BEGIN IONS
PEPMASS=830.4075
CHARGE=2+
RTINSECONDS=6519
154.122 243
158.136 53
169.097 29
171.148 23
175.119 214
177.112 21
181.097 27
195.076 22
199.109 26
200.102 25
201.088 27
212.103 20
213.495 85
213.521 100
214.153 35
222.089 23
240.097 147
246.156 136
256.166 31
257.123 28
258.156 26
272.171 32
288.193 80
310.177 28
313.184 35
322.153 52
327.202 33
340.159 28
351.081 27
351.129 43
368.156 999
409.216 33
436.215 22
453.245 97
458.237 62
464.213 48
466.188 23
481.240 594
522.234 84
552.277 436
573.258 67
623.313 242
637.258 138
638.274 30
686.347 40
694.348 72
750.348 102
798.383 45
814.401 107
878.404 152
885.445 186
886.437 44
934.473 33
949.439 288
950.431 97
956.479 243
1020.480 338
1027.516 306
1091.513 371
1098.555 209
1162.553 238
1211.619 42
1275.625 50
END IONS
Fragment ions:
y1: 175.119
internal AQ: 200.102
internal AE: 201.088
b2-NH3: 240.097
internal LAA: 256.166
b2: 257.123
y2-CH4SO: 258.156
internal QLA: 313.184
y2: 322.153
internal LAAA: 327.202
b3-NH3: 368.156
y4-CH4SO: 458.237
b4-NH3: 481.240
y4: 522.234
b5-NH3: 552.277
y11-NH3++: 573.258
b6-NH3: 623.313
y5: 637.258
y6-CH4SO: 686.347
b7-NH3: 694.348
y6: 750.348
y7-CH4SO: 814.401
y7: 878.404
y8-CH4SO: 885.445
y8: 949.439
y9-CH4SO: 956.479
y9: 1020.480
y10-CH4SO: 1027.516
y10: 1091.513
y11-CH4SO: 1098.555
y11: 1162.553
y12: 1275.625
Call: QQQLAAAAQLDAEM[Oxidation]R (prob. 99%)
Formula: C67H114N22O25S | Calculated monoisotopic mass: 1658.8046 Da | Intensity explained: 79% | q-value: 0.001 | Protein's organism: Chlamydomonas reinhardtii | Precursor neutral mass: 1658.800 Da | Order taken from the database: A12-E13

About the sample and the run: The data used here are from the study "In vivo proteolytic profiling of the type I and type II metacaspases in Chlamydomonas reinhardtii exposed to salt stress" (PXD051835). The material is from Chlamydomonas reinhardtii. The sample: material: cells; extract: N-terminal peptides enriched by strong cation exchange; mix: wild type (light label) and metacaspase mutant (heavy label). Peptides were generated by digestion with trypsin. Spectra from Q Exactive HF, fragmentation method HCD.